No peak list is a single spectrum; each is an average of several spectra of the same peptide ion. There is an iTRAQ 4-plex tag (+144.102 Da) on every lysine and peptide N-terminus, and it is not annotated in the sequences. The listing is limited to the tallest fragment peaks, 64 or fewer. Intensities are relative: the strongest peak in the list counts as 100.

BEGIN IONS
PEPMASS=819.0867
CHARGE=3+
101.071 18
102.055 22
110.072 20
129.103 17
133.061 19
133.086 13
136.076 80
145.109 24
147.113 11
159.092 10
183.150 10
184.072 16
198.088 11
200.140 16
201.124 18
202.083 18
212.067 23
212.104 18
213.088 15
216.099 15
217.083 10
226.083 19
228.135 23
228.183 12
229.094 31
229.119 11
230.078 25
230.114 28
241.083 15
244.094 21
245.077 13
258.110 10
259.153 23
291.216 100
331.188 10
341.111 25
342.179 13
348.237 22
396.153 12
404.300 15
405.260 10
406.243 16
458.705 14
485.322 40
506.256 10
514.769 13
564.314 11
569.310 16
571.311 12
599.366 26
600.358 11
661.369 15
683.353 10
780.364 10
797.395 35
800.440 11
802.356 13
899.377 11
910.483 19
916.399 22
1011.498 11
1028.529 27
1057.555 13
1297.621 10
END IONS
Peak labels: 291.216 y1; 406.243 y2; 569.310 y3; 683.353 y4; 342.179 y4^2+; 797.395 y5; 910.483 y6; 1057.555 y7; 259.153 b1; 485.322 b3; 599.366 b4; 800.440 b6; 1028.529 b8; 780.364 y5-NH3; 1297.621 y9-NH3; 1011.498 b8-NH3; 101.071 imm(Q); 102.055 imm(E); 136.076 imm(Y); 145.109 whole tag
Peptide candidates: {"NIINSNNNIQEFLNNYDK": "99%"}
PTMs: only the fixed ones | Backbone bonds with an ion: 12 of 17

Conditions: The sample derives from Plasmodium falciparum. Fragmented by HCD.